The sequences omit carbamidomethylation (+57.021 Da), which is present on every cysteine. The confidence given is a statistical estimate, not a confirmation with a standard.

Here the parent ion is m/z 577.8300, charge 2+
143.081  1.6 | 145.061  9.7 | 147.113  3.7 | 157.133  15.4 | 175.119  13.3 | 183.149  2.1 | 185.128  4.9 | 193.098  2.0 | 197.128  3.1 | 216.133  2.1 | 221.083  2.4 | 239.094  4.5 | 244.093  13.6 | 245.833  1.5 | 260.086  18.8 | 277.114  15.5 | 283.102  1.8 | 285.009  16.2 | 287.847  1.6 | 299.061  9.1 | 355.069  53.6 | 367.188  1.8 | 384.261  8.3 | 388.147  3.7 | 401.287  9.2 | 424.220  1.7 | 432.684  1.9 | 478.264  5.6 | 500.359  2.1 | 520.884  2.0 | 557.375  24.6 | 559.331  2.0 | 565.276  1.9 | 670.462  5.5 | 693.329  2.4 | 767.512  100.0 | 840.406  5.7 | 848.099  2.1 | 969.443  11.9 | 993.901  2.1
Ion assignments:
- 175.119: y1 +R
- 401.287: y3 +IL
- 500.359: y4 +V
- 557.375: y5 +G
- 670.462: y6 +I
- 767.512: y7 +P
- 384.261: y7++
- 145.061: b2 +SG
- 260.086: b3 +D
- 388.147: b4 +Q
- 244.093: internal DQ
Rank 1: SGDQPIGVILR (confident)
Chemical formula: C50H87N15O16; Calculated mass: 1153.6455 Da; Mass error: -0.1 ppm; Backbone bonds with an ion: 8 of 10; From protein: Uncharacterized protein ZK643.5 (ZK643.5, P30651); Position in protein: 150-160; Protein's organism: Caenorhabditis elegans; Observed mass: 1153.645 Da

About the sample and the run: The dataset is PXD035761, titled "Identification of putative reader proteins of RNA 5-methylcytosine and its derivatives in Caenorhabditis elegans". Taxonomy: Caenorhabditis elegans. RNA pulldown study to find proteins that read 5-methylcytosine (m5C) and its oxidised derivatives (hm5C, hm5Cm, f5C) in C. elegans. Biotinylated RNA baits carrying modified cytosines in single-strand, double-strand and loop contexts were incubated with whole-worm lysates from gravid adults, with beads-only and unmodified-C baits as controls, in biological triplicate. Sample conditions: material: whole worm lysate, RNA bait pulldown; time: gravid adult; medium: NGM plates with E. coli HB101. The peptides come from proteins digested with trypsin. Instrument used: Q Exactive. Where isotope peaks gave a fragment's charge, it was converted to its singly charged m/z.